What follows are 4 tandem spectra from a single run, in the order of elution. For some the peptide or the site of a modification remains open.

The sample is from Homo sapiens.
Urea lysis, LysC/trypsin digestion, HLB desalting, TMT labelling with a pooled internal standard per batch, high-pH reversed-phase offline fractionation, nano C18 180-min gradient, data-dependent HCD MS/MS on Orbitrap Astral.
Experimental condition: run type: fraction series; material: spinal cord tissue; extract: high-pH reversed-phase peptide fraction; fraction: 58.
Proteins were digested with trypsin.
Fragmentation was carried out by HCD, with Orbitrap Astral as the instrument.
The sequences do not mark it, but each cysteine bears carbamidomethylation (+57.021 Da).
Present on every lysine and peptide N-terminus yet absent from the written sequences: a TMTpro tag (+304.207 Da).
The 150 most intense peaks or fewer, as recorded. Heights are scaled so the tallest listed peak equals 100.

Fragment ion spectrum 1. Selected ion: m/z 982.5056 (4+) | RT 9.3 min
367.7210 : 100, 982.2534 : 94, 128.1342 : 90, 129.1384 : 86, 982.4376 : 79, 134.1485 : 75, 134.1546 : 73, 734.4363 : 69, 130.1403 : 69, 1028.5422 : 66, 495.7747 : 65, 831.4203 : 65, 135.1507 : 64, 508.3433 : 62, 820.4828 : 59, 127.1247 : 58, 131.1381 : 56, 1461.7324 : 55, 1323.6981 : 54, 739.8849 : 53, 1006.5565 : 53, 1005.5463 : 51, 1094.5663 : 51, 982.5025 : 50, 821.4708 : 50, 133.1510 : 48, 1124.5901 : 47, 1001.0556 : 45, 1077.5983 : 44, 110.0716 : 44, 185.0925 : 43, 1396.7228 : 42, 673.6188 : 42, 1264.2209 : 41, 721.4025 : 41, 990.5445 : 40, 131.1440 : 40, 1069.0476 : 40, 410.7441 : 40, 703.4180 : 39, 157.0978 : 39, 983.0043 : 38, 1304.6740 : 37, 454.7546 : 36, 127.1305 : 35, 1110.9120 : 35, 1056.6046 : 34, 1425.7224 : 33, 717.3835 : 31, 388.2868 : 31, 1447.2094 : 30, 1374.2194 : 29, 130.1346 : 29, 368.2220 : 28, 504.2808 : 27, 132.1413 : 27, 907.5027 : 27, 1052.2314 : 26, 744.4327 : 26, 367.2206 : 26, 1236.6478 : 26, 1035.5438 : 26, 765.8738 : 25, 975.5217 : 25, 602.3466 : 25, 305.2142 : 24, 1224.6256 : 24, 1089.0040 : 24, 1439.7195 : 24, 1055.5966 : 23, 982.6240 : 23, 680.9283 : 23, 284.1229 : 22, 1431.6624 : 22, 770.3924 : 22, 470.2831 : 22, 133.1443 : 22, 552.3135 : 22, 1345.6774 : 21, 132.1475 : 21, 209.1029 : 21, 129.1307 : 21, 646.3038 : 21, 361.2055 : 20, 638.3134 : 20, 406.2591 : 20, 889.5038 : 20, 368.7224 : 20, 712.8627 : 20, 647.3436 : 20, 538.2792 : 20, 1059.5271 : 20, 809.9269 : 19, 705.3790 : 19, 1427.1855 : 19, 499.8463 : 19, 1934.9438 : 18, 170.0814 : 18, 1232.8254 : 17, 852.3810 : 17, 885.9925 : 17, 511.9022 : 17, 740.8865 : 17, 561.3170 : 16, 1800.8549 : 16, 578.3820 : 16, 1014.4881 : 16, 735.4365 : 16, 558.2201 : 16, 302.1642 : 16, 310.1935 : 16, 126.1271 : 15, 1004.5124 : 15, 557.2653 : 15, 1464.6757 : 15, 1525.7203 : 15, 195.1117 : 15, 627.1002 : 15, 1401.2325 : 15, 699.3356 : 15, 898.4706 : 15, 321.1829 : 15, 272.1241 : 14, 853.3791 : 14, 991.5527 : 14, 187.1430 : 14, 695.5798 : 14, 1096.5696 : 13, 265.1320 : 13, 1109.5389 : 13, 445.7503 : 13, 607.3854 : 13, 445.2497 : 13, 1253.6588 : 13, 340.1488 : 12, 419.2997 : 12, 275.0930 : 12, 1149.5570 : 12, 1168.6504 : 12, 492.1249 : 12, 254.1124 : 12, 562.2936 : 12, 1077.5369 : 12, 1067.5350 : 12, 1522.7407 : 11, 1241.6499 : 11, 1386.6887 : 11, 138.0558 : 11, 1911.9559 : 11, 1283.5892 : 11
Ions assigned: 126.13 is reporter ion; 127.12 is reporter ion; 127.13 is reporter ion; 128.13 is reporter ion; 129.13 is reporter ion; 129.14 is reporter ion; 130.13 is reporter ion; 130.14 is reporter ion; 131.14 is reporter ion; 131.14 is reporter ion; 132.14 is reporter ion; 132.15 is reporter ion; 133.14 is reporter ion; 133.15 is reporter ion; 134.15 is reporter ion; 134.15 is reporter ion; 135.15 is reporter ion; 254.11 is internal AAE-18; 272.12 is internal AAE; 284.12 is internal PEG; 305.21 is whole tag; 310.19 is y3-18(2+); 367.72 is y4(2+); 368.22 is y4(2+) isotope; 368.72 is y4(2+) 2nd isotope; 406.26 is b1; 445.75 is y6-18(2+); 454.75 is y6(2+); 508.34 is y2; 578.38 is a3; 721.40 is b4; 734.44 is y4; 735.44 is y4 isotope; 820.48 is b5; 821.47 is y5; 889.50 is b6-18; 907.50 is b6; 982.25 is precursor(4+); 982.50 is precursor(4+) isotope; 990.54 is b7-18; 991.55 is b7-18 isotope; 1005.55 is y7; 1006.56 is y7 isotope; 1067.54 is y18(2+); 1096.57 is b19(2+); 1236.65 is b9; 1345.68 is y24(2+); 1396.72 is b25(2+); 1461.73 is b12-18
ID: TVTDVSTIDGN[Deamidated]AAELVSGRPVSDTTEPSSPEGK via the M+1 peak
Match probability: 45%
Lower-ranked matches: TVTDVSTIDGNAAELVSGRPVSDTTEPSSPEGK via the M+2 peak (40%)
Measured neutral mass: 3925.993 Da (M+1 peak)

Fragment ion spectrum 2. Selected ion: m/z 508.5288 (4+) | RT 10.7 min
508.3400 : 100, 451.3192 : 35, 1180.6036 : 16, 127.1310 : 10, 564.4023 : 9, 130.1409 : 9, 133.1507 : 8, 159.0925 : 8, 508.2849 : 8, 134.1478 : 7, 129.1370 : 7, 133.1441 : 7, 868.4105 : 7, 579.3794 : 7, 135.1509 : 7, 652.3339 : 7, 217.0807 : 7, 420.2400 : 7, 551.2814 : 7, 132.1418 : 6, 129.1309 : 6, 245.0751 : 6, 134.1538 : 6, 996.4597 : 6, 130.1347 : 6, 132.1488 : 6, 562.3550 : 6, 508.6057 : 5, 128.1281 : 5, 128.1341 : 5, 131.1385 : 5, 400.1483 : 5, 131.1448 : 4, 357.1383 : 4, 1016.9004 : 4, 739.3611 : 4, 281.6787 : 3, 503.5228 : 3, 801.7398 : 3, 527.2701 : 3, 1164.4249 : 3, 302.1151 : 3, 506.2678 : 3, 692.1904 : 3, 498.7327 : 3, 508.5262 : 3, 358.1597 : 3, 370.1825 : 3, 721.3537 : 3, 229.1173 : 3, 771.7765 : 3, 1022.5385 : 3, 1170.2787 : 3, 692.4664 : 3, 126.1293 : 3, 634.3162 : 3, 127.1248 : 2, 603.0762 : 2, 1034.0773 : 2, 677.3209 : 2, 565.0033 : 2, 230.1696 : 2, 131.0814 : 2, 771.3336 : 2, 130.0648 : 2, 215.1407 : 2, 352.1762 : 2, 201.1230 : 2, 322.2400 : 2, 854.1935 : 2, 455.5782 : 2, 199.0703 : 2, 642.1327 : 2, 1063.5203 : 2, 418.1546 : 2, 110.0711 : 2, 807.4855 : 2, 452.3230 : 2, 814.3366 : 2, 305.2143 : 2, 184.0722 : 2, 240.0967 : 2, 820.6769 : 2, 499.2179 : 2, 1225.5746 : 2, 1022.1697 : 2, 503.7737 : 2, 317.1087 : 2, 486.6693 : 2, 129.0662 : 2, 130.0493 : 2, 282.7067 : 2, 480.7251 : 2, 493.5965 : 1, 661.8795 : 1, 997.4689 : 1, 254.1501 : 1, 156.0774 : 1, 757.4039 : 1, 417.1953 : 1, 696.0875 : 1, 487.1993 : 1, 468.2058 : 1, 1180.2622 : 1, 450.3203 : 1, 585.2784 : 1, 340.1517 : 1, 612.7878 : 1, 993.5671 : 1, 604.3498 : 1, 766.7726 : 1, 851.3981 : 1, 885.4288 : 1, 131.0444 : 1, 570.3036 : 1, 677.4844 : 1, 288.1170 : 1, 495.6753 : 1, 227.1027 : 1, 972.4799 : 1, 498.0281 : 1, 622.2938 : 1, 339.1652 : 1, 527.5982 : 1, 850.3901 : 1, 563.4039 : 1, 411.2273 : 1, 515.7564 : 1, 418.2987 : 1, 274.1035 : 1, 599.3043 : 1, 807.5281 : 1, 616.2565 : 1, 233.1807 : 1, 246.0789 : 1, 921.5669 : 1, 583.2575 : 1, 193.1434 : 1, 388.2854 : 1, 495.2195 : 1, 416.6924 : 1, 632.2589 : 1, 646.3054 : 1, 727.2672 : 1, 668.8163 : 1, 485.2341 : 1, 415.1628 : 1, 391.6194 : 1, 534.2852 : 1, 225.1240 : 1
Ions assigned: 126.13 is reporter ion; 127.12 is reporter ion; 127.13 is reporter ion; 128.13 is reporter ion; 128.13 is reporter ion; 129.13 is reporter ion; 129.14 is reporter ion; 130.13 is reporter ion; 130.14 is reporter ion; 131.14 is reporter ion; 131.14 is reporter ion; 132.14 is reporter ion; 132.15 is reporter ion; 133.14 is reporter ion; 133.15 is reporter ion; 134.15 is reporter ion; 134.15 is reporter ion; 135.15 is reporter ion; 282.71 is y2(2+); 305.21 is whole tag; 340.15 is internal LDE-18; 358.16 is internal LDE; 420.24 is b1; 451.32 is y1; 452.32 is y1 isotope; 503.77 is precursor-18(4+); 551.28 is b2; 564.40 is y2; 634.32 is b3-18; 652.33 is b3; 677.48 is y3; 721.35 is b4-18; 739.36 is b4; 850.39 is b5-18; 851.40 is b5-18 isotope; 868.41 is b5; 921.57 is y5; 996.46 is b6; 997.47 is b6 isotope
ID: DMTSEQLDEILK via the M+1 peak
Match probability: 99%
Modifications: only the fixed ones
Taxon: Homo sapiens
Measured neutral mass: 2030.086 Da (M+1 peak)

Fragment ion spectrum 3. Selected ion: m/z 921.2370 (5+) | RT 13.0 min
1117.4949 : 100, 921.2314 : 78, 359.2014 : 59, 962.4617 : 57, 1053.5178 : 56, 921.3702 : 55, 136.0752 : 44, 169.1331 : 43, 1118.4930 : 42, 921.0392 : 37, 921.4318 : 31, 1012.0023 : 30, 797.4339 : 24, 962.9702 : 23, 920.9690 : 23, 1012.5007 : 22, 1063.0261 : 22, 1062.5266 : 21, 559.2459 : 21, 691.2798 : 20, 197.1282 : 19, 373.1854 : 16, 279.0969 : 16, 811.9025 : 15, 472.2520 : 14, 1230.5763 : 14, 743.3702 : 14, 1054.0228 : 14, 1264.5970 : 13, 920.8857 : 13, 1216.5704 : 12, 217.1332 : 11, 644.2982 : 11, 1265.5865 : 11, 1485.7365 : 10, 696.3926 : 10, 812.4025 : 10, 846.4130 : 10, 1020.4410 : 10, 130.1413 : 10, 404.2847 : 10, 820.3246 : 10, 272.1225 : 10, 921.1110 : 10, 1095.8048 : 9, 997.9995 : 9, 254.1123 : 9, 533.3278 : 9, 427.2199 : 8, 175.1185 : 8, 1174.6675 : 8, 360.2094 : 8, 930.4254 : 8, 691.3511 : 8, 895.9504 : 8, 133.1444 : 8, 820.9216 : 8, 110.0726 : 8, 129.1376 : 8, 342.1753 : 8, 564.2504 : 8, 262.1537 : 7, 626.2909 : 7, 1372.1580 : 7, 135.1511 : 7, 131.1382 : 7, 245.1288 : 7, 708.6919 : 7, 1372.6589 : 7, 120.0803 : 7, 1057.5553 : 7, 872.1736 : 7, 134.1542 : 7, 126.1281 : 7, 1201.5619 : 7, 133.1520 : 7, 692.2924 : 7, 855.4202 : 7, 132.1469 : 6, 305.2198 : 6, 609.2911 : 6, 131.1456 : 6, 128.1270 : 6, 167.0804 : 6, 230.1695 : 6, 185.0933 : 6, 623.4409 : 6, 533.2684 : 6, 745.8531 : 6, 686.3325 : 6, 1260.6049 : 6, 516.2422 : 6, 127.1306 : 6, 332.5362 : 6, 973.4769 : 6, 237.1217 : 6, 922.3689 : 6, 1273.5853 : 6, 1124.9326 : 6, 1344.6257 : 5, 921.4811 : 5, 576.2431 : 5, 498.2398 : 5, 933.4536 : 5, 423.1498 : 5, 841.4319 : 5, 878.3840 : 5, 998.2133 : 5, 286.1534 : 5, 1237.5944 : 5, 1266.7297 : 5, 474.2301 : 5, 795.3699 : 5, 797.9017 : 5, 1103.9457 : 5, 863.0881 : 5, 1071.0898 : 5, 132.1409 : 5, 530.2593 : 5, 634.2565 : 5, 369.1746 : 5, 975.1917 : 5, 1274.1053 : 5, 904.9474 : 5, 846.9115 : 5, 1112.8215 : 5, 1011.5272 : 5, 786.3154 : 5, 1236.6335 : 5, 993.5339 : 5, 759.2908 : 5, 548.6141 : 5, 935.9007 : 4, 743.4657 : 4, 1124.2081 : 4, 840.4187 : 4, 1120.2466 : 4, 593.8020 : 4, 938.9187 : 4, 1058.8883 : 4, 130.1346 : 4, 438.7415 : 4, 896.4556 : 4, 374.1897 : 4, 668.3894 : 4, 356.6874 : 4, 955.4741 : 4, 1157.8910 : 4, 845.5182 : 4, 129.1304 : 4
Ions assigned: 110.07 is imm(H); 120.08 is imm(F); 126.13 is reporter ion; 127.13 is reporter ion; 128.13 is reporter ion; 129.13 is reporter ion; 129.14 is reporter ion; 130.13 is reporter ion; 130.14 is reporter ion; 131.14 is reporter ion; 131.15 is reporter ion; 132.14 is reporter ion; 132.15 is reporter ion; 133.14 is reporter ion; 133.15 is reporter ion; 134.15 is reporter ion; 135.15 is reporter ion; 136.08 is imm(Y); 167.08 is internal SP-18; 169.13 is internal PV-28; 175.12 is y1; 185.09 is internal SP; 197.13 is internal PV; 245.13 is y2-17; 254.11 is internal PSS-18; 262.15 is y2; 272.12 is internal PSS; 279.10 is internal YD; 342.18 is y3-17; 359.20 is y3; 369.17 is internal PSSP; 373.19 is internal PFQ; 374.19 is internal PFQ isotope; 404.28 is b1; 423.15 is internal YDGS; 427.22 is internal PVTE; 472.25 is internal PFQV; 474.23 is y4; 516.24 is internal PSSPF; 533.33 is b2; 559.25 is y10(2+); 634.26 is y5; 668.39 is a3; 691.28 is y6; 696.39 is b3; 797.43 is b4; 811.90 is b11(2+); 812.40 is b11(2+) isotope; 820.32 is y7; 846.41 is b12-18(2+); 846.91 is b12-18(2+) isotope; 855.42 is b12(2+); 895.95 is b13-18(2+); 896.46 is b13-18(2+) isotope; 904.95 is b13(2+); 921.04 is precursor(5+); 930.43 is y17(2+); 962.46 is b14(2+); 962.97 is b14(2+) isotope; 1012.00 is b15(2+); 1012.50 is b15(2+) isotope; 1020.44 is y9; 1053.52 is b16-18(2+); 1054.02 is b16-18(2+) isotope; 1057.56 is b6; 1062.53 is b16(2+); 1063.03 is b16(2+) isotope; 1117.49 is y10; 1118.49 is y10 isotope; 1201.56 is b18(2+); 1216.57 is y11; 1230.58 is y23-18(2+); 1264.60 is b20-18(2+); 1273.59 is b20(2+); 1344.63 is y12; 1485.74 is b10
ID: VEYTPYEEGLHSVDVTYDGSPVPSSPFQVPVTEGCDPSR via the M+1 peak
Match probability: 99%
Modifications: only the fixed ones
Taxon: Homo sapiens
Measured neutral mass: 4601.149 Da (M+1 peak)

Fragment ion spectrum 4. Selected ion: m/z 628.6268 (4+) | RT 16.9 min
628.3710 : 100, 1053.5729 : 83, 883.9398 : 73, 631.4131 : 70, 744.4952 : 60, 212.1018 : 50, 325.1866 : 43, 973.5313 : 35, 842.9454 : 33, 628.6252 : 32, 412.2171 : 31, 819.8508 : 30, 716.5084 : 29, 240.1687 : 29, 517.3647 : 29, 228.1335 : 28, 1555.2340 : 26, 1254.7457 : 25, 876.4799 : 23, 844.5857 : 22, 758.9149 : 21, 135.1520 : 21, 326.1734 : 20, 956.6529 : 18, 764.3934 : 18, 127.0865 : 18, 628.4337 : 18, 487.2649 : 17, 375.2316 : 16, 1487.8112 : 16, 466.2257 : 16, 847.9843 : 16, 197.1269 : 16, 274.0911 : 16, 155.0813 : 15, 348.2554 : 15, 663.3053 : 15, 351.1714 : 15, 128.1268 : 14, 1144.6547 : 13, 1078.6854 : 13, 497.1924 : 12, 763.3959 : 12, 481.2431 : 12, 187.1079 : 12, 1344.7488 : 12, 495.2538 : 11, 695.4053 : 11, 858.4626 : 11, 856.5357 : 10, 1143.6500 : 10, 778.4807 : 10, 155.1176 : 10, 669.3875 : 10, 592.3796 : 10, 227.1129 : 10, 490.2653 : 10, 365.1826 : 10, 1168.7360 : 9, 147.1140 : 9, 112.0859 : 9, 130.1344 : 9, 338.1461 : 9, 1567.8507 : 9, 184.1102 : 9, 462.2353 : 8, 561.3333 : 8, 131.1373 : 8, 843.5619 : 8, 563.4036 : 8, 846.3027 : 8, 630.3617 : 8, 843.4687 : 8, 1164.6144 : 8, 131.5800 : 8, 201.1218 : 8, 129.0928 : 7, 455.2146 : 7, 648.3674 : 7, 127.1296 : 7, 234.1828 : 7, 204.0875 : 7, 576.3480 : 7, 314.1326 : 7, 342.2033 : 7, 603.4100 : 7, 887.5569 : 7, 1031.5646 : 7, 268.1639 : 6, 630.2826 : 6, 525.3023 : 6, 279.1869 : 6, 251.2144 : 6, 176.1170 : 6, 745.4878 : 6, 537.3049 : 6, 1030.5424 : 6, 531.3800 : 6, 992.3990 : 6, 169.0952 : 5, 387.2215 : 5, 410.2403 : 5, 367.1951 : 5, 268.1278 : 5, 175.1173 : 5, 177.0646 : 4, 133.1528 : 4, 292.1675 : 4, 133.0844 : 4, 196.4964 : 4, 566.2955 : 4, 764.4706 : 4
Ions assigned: 112.09 is imm(R-17); 127.13 is reporter ion; 128.13 is reporter ion; 130.13 is reporter ion; 131.14 is reporter ion; 133.15 is reporter ion; 135.15 is reporter ion; 175.12 is y1; 268.16 is internal LGP; 325.19 is internal LPN; 326.17 is internal PID; 375.23 is y3; 387.22 is internal SSVL; 412.22 is internal PNLS; 487.26 is y9(2+); 517.36 is b2; 525.30 is internal PNLSL; 561.33 is y5; 603.41 is a3; 630.36 is y6-18; 631.41 is b3; 648.37 is y6; 744.50 is b4; 763.40 is y7; 764.39 is y7 isotope; 843.56 is b5; 858.46 is y8-18; 876.48 is y8; 956.65 is b6; 973.53 is y9; 1030.54 is y10; 1143.65 is y11; 1144.65 is y11 isotope
ID: VLNLVLPNLSLGPIDSSVLSR via the M+1 peak
Match probability: 99%
Modifications: only the fixed ones
Taxon: Homo sapiens
Measured neutral mass: 2510.478 Da (M+1 peak)